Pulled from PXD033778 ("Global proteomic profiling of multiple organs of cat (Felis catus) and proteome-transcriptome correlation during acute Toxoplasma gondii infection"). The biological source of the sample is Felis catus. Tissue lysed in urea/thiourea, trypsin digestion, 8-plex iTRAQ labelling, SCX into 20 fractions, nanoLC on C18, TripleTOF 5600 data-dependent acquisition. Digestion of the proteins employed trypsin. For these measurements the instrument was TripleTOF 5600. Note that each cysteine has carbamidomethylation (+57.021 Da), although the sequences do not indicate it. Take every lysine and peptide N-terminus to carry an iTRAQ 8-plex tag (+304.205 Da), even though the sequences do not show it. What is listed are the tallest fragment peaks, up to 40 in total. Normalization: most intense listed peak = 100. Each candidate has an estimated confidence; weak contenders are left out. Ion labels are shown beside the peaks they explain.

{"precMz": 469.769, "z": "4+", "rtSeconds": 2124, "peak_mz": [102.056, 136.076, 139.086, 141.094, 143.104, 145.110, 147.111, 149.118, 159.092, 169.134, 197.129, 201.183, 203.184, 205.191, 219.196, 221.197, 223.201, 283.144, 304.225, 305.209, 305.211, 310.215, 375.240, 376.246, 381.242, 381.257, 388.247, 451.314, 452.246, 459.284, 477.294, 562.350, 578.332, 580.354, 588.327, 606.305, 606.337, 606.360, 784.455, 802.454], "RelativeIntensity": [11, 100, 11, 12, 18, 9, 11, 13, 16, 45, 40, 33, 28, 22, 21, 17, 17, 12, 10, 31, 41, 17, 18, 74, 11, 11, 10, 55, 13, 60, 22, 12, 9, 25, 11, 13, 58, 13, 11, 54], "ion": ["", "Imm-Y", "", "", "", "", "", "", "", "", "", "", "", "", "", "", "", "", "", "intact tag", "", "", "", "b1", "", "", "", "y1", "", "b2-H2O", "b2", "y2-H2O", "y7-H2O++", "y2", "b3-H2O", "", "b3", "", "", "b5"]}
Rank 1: ATEPVIAFYEK
Assignment confidence: confident, 99%
Runners-up: n/a
Mods: only the fixed ones; Molecular formula: C74[13C]14H138N18[15N]2O24; Theoretical neutral mass: 1875.0603 Da; Bond coverage: 6 of 10; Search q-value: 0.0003; Source protein: Adenylate kinase isoenzyme 1 (AK1, A0ABI8ALV9); Residues: 191-201; Species: Felis catus; Neutral mass: 1875.047 Da